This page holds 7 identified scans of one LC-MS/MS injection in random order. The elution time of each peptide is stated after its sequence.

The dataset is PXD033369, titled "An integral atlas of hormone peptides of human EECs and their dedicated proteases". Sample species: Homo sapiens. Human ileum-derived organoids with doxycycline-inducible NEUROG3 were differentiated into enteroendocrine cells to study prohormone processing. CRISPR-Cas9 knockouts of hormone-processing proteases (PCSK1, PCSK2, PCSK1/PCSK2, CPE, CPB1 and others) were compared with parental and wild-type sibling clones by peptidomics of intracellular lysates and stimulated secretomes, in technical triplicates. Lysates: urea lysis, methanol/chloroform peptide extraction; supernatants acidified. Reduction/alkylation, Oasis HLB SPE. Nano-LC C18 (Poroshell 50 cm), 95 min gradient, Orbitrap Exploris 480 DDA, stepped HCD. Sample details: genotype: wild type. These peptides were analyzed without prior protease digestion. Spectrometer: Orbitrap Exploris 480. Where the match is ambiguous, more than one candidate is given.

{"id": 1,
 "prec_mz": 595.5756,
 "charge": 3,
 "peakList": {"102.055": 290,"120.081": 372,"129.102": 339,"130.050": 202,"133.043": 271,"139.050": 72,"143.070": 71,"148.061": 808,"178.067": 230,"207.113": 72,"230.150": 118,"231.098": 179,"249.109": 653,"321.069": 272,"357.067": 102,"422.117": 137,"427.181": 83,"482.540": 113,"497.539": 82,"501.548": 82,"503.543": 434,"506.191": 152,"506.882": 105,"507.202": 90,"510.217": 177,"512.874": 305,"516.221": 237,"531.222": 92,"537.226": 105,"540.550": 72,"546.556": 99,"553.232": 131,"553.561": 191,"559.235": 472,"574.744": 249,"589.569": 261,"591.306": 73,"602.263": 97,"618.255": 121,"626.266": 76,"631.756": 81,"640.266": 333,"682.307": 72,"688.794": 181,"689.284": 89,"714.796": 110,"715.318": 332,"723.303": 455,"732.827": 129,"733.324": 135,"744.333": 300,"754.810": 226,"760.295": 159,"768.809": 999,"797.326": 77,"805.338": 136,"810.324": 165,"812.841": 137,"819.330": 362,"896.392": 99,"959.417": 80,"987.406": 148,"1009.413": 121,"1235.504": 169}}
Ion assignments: 102.055 = imm(E) | 130.050 = y1-H2O | 133.043 = a1 | 148.061 = y1 | 230.150 = int. TK | 231.098 = y2-H2O | 249.109 = y2 | 321.069 = b2 | 422.117 = b3 | 506.191 = y4 | 574.744 = b9(2+) | 589.569 = prec-H2O(3+) | 618.255 = y10(2+) | 631.756 = b10-NH3(2+) | 640.266 = b10(2+) | 682.307 = y11(2+) | 688.794 = b11(2+) | 732.827 = y12(2+) | 733.324 = y12(2+) 13C | 760.295 = b12-NH3(2+) | 768.809 = b12(2+) | 810.324 = b13-H2O(2+) | 812.841 = y13(2+) | 819.330 = b13(2+) | 1009.413 = y8 | 1235.504 = y10
Candidates: {"C(+57.02)C(+57.02)TKPESERMPC(+57.02)TE": 0.99}
Recorded at 16.9 min

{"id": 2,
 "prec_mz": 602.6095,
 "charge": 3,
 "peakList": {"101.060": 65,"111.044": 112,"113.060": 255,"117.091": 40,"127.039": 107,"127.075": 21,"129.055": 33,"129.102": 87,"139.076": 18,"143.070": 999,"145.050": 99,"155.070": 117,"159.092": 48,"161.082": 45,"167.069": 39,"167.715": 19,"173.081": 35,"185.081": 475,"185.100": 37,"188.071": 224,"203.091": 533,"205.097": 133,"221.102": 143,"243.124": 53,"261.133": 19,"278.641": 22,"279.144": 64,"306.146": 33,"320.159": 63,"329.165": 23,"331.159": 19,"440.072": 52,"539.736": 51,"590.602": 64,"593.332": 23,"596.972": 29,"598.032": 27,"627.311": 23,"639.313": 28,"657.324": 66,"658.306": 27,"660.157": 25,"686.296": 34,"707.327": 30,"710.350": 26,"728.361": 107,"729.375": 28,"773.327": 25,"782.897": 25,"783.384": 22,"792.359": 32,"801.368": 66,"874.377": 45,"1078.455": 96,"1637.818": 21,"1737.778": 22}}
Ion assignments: 159.092 = imm(W) | 205.097 = y1 | 278.641 = b5(2+) | 306.146 = y2 | 320.159 = b6-H2O(2+) | 329.165 = b6(2+) | 331.159 = b3 | 539.736 = y9(2+) | 627.311 = b12(2+) | 639.313 = b6-H2O | 657.324 = b6 | 707.327 = b13(2+) | 710.350 = b7-H2O | 728.361 = b7 | 792.359 = b15-H2O(2+) | 801.368 = b15(2+) | 1078.455 = y9
Candidates: {"KDSPQTAPDKGQC(+57.02)STW": 0.99}
Recorded at 21.4 min

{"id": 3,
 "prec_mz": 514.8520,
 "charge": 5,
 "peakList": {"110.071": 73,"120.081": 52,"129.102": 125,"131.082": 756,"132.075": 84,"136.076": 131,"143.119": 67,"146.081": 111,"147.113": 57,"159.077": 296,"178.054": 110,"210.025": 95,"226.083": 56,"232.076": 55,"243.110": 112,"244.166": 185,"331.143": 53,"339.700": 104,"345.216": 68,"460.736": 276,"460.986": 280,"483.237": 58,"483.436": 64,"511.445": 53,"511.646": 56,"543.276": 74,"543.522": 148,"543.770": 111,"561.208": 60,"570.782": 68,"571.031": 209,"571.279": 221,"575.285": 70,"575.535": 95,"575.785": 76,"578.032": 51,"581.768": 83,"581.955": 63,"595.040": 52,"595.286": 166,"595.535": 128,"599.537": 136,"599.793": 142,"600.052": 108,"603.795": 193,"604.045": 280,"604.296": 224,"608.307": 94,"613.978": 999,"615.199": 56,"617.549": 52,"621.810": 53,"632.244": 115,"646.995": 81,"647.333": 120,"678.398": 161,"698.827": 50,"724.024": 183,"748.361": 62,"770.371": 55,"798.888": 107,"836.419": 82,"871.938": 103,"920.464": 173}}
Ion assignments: 110.071 = imm(H) | 129.102 = y1-H2O | 131.082 = a2 | 136.076 = imm(Y) | 147.113 = y1 | 159.077 = b2 | 232.076 = int. C(+57.02)A | 243.110 = int. NQ | 244.166 = y2 | 331.143 = int. C(+57.02)AV | 339.700 = y6(2+) | 345.216 = y3 | 483.237 = y21(5+) | 483.436 = y21(5+) 13C | 511.445 = prec-NH3(5+) | 511.646 = prec-NH3(5+) 13C | 561.208 = b5 | 613.978 = y16(3+) | 632.244 = b6 | 646.995 = y17(3+) | 647.333 = y17(3+) 13C | 678.398 = y6 | 724.024 = y19(3+) | 836.419 = y14(2+) | 871.938 = y15(2+) | 920.464 = y16(2+)
Candidates: {"SANQC(+57.02)AVPAKDRVDC(+57.02)GYPHVTPK": 0.99}
Recorded at 25.2 min

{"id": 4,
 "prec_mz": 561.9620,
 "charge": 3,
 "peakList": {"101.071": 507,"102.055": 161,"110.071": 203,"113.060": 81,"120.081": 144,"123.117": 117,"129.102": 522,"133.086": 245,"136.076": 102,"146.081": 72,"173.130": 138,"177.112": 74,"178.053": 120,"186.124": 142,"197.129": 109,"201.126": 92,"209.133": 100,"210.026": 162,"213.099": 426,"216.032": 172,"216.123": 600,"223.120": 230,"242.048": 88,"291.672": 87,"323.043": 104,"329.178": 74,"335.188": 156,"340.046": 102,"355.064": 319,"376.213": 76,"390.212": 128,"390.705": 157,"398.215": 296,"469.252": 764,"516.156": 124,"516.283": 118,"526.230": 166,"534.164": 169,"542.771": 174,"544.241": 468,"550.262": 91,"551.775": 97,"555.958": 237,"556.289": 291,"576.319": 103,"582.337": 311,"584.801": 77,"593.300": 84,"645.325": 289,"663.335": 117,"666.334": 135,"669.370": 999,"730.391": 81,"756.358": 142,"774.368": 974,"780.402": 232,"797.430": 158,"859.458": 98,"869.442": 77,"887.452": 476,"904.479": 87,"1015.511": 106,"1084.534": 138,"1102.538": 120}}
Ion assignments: 101.071 = imm(Q) | 102.055 = imm(E) | 110.071 = imm(H) | 136.076 = imm(Y) | 173.130 = int. SL-CO | 177.112 = b3(2+) | 186.124 = int. GK | 197.129 = a2 | 201.126 = int. SL | 213.099 = y2 | 291.672 = y6(2+) | 335.188 = y7(2+) | 390.212 = y8-H2O(2+) | 390.705 = y8-NH3(2+) | 398.215 = y4 | 469.252 = y5 | 516.283 = b4 | 542.771 = b9-H2O(2+) | 551.775 = b9(2+) | 555.958 = prec-H2O(3+) | 556.289 = prec-NH3(3+) | 582.337 = y6 | 584.801 = y11(2+) | 645.325 = b5 | 663.335 = b12-H2O(2+) | 666.334 = y12(2+) | 669.370 = y7 | 756.358 = b6-H2O | 774.368 = b6 | 780.402 = y8-NH3 | 797.430 = y8 | 859.458 = a7 | 869.442 = b7-H2O | 887.452 = b7 | 1015.511 = b8 | 1084.534 = b9-H2O | 1102.538 = b9
Candidates: {"(-17.03)-QIKYEELQSLAGKHG": 0.99}
Recorded at 56.8 min

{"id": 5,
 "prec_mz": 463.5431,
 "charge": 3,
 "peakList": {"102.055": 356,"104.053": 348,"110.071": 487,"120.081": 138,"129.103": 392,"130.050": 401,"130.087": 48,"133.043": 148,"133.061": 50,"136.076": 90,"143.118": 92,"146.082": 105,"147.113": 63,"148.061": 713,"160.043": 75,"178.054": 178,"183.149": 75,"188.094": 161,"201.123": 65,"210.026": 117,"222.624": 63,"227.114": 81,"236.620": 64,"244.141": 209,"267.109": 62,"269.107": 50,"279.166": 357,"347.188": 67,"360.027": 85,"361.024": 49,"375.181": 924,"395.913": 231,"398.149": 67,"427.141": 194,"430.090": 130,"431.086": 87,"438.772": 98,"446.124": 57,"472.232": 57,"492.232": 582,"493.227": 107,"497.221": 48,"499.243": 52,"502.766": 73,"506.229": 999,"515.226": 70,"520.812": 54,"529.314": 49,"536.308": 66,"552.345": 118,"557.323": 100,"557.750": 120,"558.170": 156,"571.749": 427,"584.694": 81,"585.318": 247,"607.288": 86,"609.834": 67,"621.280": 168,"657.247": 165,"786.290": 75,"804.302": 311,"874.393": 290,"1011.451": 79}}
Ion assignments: 102.055 = imm(E) | 104.053 = imm(M) | 110.071 = imm(H) | 130.050 = y1-H2O | 133.043 = imm(C(cam)) | 148.061 = y1 | 188.094 = b3(2+) | 227.114 = b2-NH3 | 236.620 = b4(2+) | 244.141 = b2 | 267.109 = int. EH | 269.107 = int. HM | 347.188 = a3 | 375.181 = b3 | 398.149 = int. EHM | 427.141 = int. C(+57.02)EH | 472.232 = b4 | 497.221 = y4-H2O | 506.229 = b8(2+) | 515.226 = y4 | 557.323 = a5 | 571.749 = b9(2+) | 585.318 = b5 | 621.280 = b10(2+) | 786.290 = y6-H2O | 804.302 = y6 | 874.393 = b7 | 1011.451 = b8
Candidates: {"SRMPIC(+57.02)EHMVE": 0.99}
Recorded at 36.9 min

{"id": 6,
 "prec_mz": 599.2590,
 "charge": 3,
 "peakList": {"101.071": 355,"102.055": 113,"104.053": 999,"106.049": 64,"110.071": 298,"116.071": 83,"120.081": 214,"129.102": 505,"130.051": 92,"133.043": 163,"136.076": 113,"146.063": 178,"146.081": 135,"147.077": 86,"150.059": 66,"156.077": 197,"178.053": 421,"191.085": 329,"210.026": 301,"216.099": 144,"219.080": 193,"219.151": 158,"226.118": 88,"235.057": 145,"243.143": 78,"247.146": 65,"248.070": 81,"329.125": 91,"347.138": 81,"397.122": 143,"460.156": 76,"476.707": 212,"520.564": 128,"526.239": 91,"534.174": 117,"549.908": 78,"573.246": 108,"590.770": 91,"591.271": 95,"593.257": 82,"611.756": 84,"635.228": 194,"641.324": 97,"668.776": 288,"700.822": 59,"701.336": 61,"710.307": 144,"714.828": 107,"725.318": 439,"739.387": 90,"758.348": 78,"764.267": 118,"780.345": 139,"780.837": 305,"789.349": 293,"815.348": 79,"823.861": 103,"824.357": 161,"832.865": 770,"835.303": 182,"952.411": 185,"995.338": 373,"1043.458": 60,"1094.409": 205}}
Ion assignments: 101.071 = imm(Q) | 102.055 = imm(E) | 104.053 = imm(M) | 110.071 = imm(H) | 133.043 = imm(C(cam)) | 150.059 = y1 | 191.085 = a2 | 216.099 = int. SQ | 219.080 = b2 | 248.070 = int. C(+57.02)S | 329.125 = b3-H2O | 347.138 = b3 | 397.122 = y3 | 593.257 = prec-H2O(3+) | 611.756 = y10(2+) | 635.228 = y5 | 668.776 = y11(2+) | 725.318 = y12(2+) | 764.267 = y6 | 780.345 = b13(2+) | 780.837 = y13-NH3(2+) | 789.349 = y13(2+) | 815.348 = b14-NH3(2+) | 823.861 = b14(2+) | 824.357 = y14-NH3(2+) | 832.865 = y14(2+) | 835.303 = y7 | 995.338 = y8 | 1094.409 = y9
Candidates: {"MSQLNKVC(+57.02)AETHC(+57.02)SM": 0.99}
Recorded at 32.2 min

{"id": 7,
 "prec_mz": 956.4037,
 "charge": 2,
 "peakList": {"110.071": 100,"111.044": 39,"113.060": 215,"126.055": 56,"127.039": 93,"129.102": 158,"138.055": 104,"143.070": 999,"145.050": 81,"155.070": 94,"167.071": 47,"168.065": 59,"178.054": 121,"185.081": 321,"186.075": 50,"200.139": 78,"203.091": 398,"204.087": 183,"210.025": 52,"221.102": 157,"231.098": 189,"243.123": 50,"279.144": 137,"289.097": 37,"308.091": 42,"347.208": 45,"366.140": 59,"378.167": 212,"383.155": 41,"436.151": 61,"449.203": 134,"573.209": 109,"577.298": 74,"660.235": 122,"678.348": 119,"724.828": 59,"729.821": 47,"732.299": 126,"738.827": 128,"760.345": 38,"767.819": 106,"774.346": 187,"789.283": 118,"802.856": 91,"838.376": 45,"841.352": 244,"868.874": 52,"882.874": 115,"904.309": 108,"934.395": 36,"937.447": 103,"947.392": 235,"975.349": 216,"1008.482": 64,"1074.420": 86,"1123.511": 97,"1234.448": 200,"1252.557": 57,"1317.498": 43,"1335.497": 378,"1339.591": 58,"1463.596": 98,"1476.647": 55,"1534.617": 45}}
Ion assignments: 110.071 = imm(H) | 200.139 = int. AK | 231.098 = b2 | 289.097 = int. AGC(+57.02) | 308.091 = y2 | 347.208 = int. FAK | 378.167 = b3 | 436.151 = y4 | 449.203 = b4 | 573.209 = y5 | 577.298 = b5 | 660.235 = y6 | 678.348 = b6 | 729.821 = b13-H2O(2+) | 732.299 = y13(2+) | 738.827 = b13(2+) | 767.819 = y14(2+) | 774.346 = b14(2+) | 789.283 = y7 | 802.856 = b15(2+) | 838.376 = b7 | 841.352 = y15(2+) | 882.874 = b16(2+) | 904.309 = y8 | 937.447 = b8 | 947.392 = prec-H2O(2+) | 975.349 = y9 | 1008.482 = b9 | 1074.420 = y10 | 1123.511 = b10 | 1234.448 = y11 | 1252.557 = b11 | 1317.498 = y12-H2O | 1335.497 = y12 | 1339.591 = b12 | 1463.596 = y13 | 1476.647 = b13 | 1534.617 = y14
Candidates: {"TEFAKTC(+57.02)VADESHAGC(+57.02)E": 0.90}
Recorded at 31.8 min